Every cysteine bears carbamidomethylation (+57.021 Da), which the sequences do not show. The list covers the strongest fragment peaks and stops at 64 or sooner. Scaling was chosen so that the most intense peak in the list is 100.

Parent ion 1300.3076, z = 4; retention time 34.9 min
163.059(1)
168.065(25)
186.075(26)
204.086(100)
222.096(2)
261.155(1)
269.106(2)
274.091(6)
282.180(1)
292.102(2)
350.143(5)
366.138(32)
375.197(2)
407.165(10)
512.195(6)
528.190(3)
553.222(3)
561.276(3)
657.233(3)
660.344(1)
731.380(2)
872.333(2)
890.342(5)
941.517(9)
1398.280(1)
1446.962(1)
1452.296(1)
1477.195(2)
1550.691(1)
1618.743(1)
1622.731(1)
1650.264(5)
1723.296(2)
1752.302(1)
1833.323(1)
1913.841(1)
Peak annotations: 261.155 (y3 +GGK); 375.197 (y4 +N); 561.276 (y5 +W); 660.344 (y6 +V); 731.380 (y7 +A); 941.517 (y9 +PI); 269.106 (b2 +MH); 890.342 (b7); 872.333 (b7-H2O); 168.065 (oxonium HexNAc-2H2O); 186.075 (oxonium HexNAc-H2O); 204.086 (oxonium HexNAc); 274.091 (oxonium NeuAc-H2O); 292.102 (oxonium NeuAc); 366.138 (oxonium HexHexNAc); 512.195 (oxonium HexHexNAcFuc); 528.190 (oxonium Hex2HexNAc); 657.233 (oxonium HexHexNAcNeuAc); 1650.264 (Y1++); 1723.296 (Y1+Fuc++); 1913.841 (Y4++); 282.180 (int. PIA)
Matches:
#1 MHYDQSQPPYYN[Glycan:HexNAc5Hex4Fuc1NeuAc1]VTAM[Oxidation]NVPIAVWNGGK at M+1 90%
Formula: C220H334N42O98S2; Calculated monoisotopic mass: 5196.1884 Da; Intensity explained: 87%; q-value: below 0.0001

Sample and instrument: Protein digestion was performed with trypsin. Which fragmentation method? HCD.